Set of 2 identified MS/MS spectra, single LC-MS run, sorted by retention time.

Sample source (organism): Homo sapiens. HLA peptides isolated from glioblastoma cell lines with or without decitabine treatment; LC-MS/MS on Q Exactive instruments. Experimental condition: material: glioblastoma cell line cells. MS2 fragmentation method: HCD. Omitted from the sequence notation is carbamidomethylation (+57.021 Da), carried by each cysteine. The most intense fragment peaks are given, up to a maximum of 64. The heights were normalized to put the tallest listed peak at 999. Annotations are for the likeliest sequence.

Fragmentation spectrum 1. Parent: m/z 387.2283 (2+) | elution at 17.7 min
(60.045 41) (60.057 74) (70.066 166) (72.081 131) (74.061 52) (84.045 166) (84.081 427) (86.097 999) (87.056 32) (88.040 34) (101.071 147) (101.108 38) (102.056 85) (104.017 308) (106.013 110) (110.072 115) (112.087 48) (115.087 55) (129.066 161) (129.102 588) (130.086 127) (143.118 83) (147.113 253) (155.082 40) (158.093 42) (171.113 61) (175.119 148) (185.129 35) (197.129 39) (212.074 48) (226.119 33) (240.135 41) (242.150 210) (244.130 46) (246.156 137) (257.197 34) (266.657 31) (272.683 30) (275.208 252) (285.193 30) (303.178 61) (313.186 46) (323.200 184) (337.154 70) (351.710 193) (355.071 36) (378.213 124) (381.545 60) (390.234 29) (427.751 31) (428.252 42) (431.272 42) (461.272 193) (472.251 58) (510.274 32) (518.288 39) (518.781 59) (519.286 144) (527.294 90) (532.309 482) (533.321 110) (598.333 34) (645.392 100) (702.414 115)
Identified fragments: [(147.113, "y1 +K"), (275.208, "y2 +K"), (390.234, "y3 +D"), (461.272, "y4 +A"), (532.309, "y5 +A"), (266.657, "y5^2+"), (645.392, "y6 +L"), (323.200, "y6^2+"), (702.414, "y7 +G"), (351.710, "y7^2+"), (129.066, "b2 +AG"), (242.150, "b3 +L"), (313.186, "b4 +A"), (129.102, "y1-H2O"), (130.086, "y1-NH3"), (257.197, "y2-H2O"), (101.071, "a2"), (285.193, "a4"), (143.118, "internal-GL-CO"), (171.113, "internal-GL"), (185.129, "internal-LA"), (244.130, "internal-DK"), (84.081, "K-NH3 immonium"), (86.097, "L/I immonium"), (88.040, "D immonium"), (101.108, "K immonium")]
Best candidate: AGLAADKK (99%)
Explained intensity: 62%; Backbone bonds with an ion: 7 of 7; Stretches of unproven order: none

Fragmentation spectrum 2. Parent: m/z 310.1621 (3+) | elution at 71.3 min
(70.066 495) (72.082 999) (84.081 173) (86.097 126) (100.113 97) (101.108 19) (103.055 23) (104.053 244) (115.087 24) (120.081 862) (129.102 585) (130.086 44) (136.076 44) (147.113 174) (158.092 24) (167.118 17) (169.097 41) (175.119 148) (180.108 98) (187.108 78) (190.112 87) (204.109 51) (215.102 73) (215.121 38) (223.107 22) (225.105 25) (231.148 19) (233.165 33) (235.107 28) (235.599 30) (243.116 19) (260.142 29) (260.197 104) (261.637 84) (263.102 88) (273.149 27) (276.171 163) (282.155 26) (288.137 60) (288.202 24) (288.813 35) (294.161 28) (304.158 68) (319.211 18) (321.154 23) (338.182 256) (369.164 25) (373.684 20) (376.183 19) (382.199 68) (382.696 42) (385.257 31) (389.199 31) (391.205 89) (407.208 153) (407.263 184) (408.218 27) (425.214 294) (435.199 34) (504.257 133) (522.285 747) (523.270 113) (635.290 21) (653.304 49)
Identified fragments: [(175.119, "y1 +R"), (338.182, "y2 +Y"), (425.214, "y3 +S"), (261.637, "y4^2+ +P"), (653.304, "y5 +M"), (391.205, "y6^2+ +K"), (276.171, "b2 +FK"), (407.208, "b3 +M"), (204.109, "b3^2+"), (158.092, "y1-NH3"), (321.154, "y2-NH3"), (504.257, "y4-H2O"), (635.290, "y5-H2O"), (382.199, "y6-H2O^2+"), (382.696, "y6-NH3^2+"), (389.199, "b3-H2O"), (304.158, "precursor-H2O^3+"), (260.142, "internal-KM"), (70.066, "P immonium"), (84.081, "K-NH3 immonium"), (101.108, "K immonium"), (104.053, "M immonium"), (120.081, "F immonium"), (136.076, "Y immonium")]
Best candidate: FKMPSYR (99%)
Explained intensity: 45%; Backbone bonds with an ion: 6 of 6; Stretches of unproven order: none